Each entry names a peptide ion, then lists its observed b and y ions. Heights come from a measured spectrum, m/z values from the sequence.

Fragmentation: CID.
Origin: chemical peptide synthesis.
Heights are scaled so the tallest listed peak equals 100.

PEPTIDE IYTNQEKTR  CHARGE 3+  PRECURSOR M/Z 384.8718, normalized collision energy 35
438.7303;100 = y7++
533.3042;79 = y4
520.2620;56 = y8++
439.2243;44 = b7++
277.1547;18 = b2
489.7482;11 = b8++
175.1190;10 = y1
331.1850;5 = y5++
404.2616;4 = y3
276.1666;3 = y2
492.2453;2 = b4
620.3038;1 = b5
267.1557;1 = y4++
661.3628;1 = y5
749.3464;1 = b6

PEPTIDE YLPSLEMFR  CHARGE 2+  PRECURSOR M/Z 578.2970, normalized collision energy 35
440.2233;100 = y7++
879.4393;60 = y7
277.1547;15 = b2
782.3865;1 = y6
453.2278;1 = y3
695.3545;1 = y5
348.1809;1 = y5++
981.4750;1 = b8
461.2395;1 = b4
322.1874;1 = y2
703.3661;1 = b6
834.4066;1 = b7
496.7653;1 = y8++
374.2074;1 = b3
175.1190;1 = y1
992.5234;1 = y8
582.2704;1 = y4

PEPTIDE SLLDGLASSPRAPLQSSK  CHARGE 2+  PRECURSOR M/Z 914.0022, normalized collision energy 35
699.8886;100 = y14++
1157.6273;68 = y11
983.5632;65 = y9
1228.6644;64 = y12
1070.5953;40 = y10
813.9441;38 = y16++
757.4021;28 = y15++
757.4091;28 = b8
1168.6321;21 = b12
659.3723;21 = y6
1506.8275;15 = b15
1097.5950;13 = b11
886.5105;12 = y8
1378.7689;12 = b14
730.4094;10 = y7
1398.7699;9 = y14
321.1768;8 = y3
1513.7969;8 = y15
671.3779;7 = y13++
870.4861;7 = y17++
670.3770;7 = b7
614.8359;6 = y12++
599.3399;5 = b6
1341.7485;5 = y13
1593.8595;5 = b16
449.2354;4 = y4
844.4411;4 = b9
486.2558;4 = b5
579.3173;3 = y11++
797.4334;3 = b16++
1680.8915;2 = b17
840.9494;2 = b17++
562.3195;2 = y5
429.2344;2 = b4
1626.8810;2 = y16
1265.6848;2 = b13
492.2853;2 = y9++
753.9174;2 = b15++
314.2074;1 = b3
633.3461;1 = b13++
941.4938;1 = b10
549.3011;1 = b11++
689.8881;1 = b14++
1739.9650;1 = y17

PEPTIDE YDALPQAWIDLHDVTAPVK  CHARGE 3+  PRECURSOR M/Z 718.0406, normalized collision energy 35
845.4516;100 = y15++
937.5121;20 = y17++
350.1347;14 = b3
279.0975;8 = b2
463.2187;8 = b4
901.9936;7 = y16++
819.4016;3 = b14++
995.0256;2 = y18++
697.3774;2 = y12++
515.3188;2 = y5
490.2822;2 = y9++
604.3377;2 = y11++
547.7957;1 = y10++
688.3301;1 = b6
414.2711;1 = y4
1173.5575;1 = b10
732.8959;1 = y13++
759.3672;1 = b7
729.4141;1 = y7
614.3872;1 = y6
343.2340;1 = y3
258.1630;1 = y5++
869.9254;1 = b15++
560.2715;1 = b5
1003.5045;1 = b18++
945.4465;1 = b8
246.1812;1 = y2
1058.5305;1 = b9
979.5571;1 = y9
712.3539;1 = b12++
1094.5841;1 = y10
905.4440;1 = b16++
1286.6416;1 = b11
1464.7845;1 = y13
1207.6681;1 = y11
365.2107;1 = y7++
953.9703;1 = b17++

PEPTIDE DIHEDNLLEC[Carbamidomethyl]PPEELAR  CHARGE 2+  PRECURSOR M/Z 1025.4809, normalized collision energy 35
811.4308;100 = y7
971.4615;50 = y8
837.3737;30 = b7
950.4578;23 = b8
610.2467;10 = b5
724.2897;10 = b6
714.3781;9 = y6
911.4254;9 = y15++
495.2198;7 = b4
902.9066;7 = b15++
488.2827;6 = y4
366.1772;5 = b3
359.2401;2 = y3
938.4251;2 = b16++
842.8960;2 = y14++
846.3645;1 = b14++
620.2692;1 = b10++
617.3253;1 = y5
717.3219;1 = b12++
778.3747;1 = y13++
540.2538;1 = b9++
607.2977;1 = y10++
486.2344;1 = y8++

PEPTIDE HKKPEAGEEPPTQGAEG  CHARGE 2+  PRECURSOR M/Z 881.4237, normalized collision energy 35
756.3522;100 = y8
1006.4952;75 = b9
843.9077;50 = b16++
779.3864;34 = b15++
715.3572;20 = b13++
1368.5914;19 = y14
812.8943;13 = y16++
1496.6864;12 = y15
1103.5480;7 = b10
659.2995;7 = y7
743.8679;7 = b14++
1301.6484;5 = b12
691.3886;4 = b6
266.1612;4 = b2
1071.4589;3 = y11
620.3515;3 = b5
651.3279;2 = b12++
1200.6007;2 = b11
394.2561;2 = b3
1142.4960;2 = y12
461.1991;2 = y5
748.4100;1 = b7
748.8468;1 = y15++
562.2467;1 = y6
552.2776;1 = b10++
1271.5386;1 = y13
1557.7656;1 = b15
1429.7070;1 = b13
600.8040;1 = b11++
885.3948;1 = y9
1624.7812;1 = y16
333.1405;1 = y4
439.2299;1 = b8++

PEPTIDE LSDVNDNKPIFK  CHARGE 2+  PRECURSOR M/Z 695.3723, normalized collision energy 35
537.8007;100 = y9++
975.5258;96 = y8
504.3181;92 = y4
638.8303;58 = y11++
746.4559;56 = y6
595.3142;52 = y10++
644.2886;46 = b6
316.1503;41 = b3
1096.5634;36 = b10
861.4828;31 = y7
886.4265;30 = b8
294.1812;26 = y2
415.2187;26 = b4
488.2665;24 = y8++
632.4130;22 = y5
1243.6317;15 = b11
758.3315;14 = b7
1189.6212;13 = y10
622.3195;11 = b11++
529.2617;10 = b5
373.7316;7 = y6++
431.2451;6 = y7++
1074.5942;5 = y9
492.2433;4 = b9++
201.1234;3 = b2
1276.6532;2 = y11
407.2653;2 = y3
983.4792;1 = b9

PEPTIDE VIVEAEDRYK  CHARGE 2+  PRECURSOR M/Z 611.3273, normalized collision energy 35
505.2511;100 = y8++
1009.4949;56 = y8
781.3839;51 = y6
466.2773;51 = y3
910.4265;42 = y7
710.3468;23 = y5
561.7931;21 = y9++
213.1598;19 = b2
581.3042;19 = y4
756.3774;17 = b7
912.4785;10 = b8
1075.5419;10 = b9
455.7169;8 = y7++
312.2282;7 = b3
441.2708;7 = b4
391.1956;6 = y6++
512.3079;4 = b5
641.3505;4 = b6
310.1761;4 = y2
456.7429;1 = b8++
1122.5790;1 = y9
538.2745;1 = b9++
355.6770;1 = y5++

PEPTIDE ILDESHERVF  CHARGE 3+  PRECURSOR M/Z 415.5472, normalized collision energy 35
509.7331;100 = y8++
566.2751;47 = y9++
490.7434;34 = b8++
540.2776;14 = b9++
227.1754;10 = b2
387.6983;10 = y6++
166.0863;9 = y1
342.2024;4 = b3
452.2196;4 = y7++
265.1547;3 = y2
344.1823;2 = y5++
550.2984;2 = y4
421.2558;1 = y3
471.2449;1 = b4
558.2770;1 = b5
348.1716;1 = b6++
211.1315;1 = y3++
687.3573;1 = y5
695.3359;1 = b6
774.3893;1 = y6
824.3785;1 = b7
903.4319;1 = y7

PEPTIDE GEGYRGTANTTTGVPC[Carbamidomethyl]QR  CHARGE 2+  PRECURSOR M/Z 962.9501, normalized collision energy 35
869.9181;100 = y16++
1365.6393;44 = b14
918.4462;30 = y8
1362.6431;28 = y13
560.2609;27 = y4
817.3985;24 = y7
716.3508;11 = y6
1750.7814;8 = b17
563.2573;7 = b5
906.4064;7 = b9
1133.5367;7 = y10
1305.6216;7 = y12
1019.4938;6 = y9
1209.5494;6 = b12
1204.5739;6 = y11
934.4394;5 = y17++
659.3293;4 = y5
1266.5709;3 = b13
811.8650;3 = b16++
1108.5018;3 = b11
620.2787;3 = b6
721.3264;3 = b7
792.3635;3 = b8
841.4073;2 = y15++
759.8757;2 = y14++
875.8943;2 = b17++
463.2082;2 = y3
731.8497;1 = b15++
1007.4541;1 = b10
633.7891;1 = b13++
1622.7228;1 = b16
683.3233;1 = b14++
653.3145;1 = y12++
407.1561;1 = b4
605.2784;1 = b12++
504.2307;1 = b10++
510.2506;1 = y9++
303.1775;1 = y2
1518.7441;1 = y14
567.2720;1 = y10++